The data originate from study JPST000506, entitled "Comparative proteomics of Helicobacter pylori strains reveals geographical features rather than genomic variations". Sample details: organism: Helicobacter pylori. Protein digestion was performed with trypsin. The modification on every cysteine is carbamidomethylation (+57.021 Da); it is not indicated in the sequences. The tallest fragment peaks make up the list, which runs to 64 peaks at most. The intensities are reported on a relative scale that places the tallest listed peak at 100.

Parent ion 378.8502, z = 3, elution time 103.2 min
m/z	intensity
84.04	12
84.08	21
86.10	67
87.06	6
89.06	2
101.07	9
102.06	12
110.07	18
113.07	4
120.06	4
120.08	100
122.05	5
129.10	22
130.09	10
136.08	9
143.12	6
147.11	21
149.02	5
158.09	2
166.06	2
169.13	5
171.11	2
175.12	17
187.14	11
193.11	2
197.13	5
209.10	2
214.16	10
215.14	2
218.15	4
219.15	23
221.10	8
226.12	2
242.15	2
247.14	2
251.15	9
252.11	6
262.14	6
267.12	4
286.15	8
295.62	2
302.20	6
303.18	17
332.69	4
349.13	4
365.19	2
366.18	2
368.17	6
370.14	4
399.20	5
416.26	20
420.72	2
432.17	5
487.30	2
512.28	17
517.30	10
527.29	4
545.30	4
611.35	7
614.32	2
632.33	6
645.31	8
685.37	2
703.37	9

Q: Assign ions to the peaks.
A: 175.12 = y1 | 303.18 = y2 | 416.26 = y3 | 545.30 = y4 | 632.33 = y5 | 703.37 = y6 | 420.72 = y7 2+ | 432.17 = b3 | 252.11 = b4 2+ | 295.62 = b5 2+ | 158.09 = y1-NH3 | 286.15 = y2-NH3 | 527.29 = y4-H2O | 614.32 = y5-H2O | 685.37 = y6-H2O | 368.17 = b3-CH4SO | 267.12 = a2 | 209.10 = internal HA | 214.16 = internal LQ-CO | 242.15 = internal LQ | 84.04 = imm(E-H2O) | 86.10 = imm(L/I) | 101.07 = imm(Q) | 102.06 = imm(E) | 110.07 = imm(H) | 120.08 = imm(F)

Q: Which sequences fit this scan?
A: FM(+15.99)HASELQR
How sure: 99%

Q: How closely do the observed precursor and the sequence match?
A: The error is 0.0 ppm relative to the theoretical m/z of 378.8502.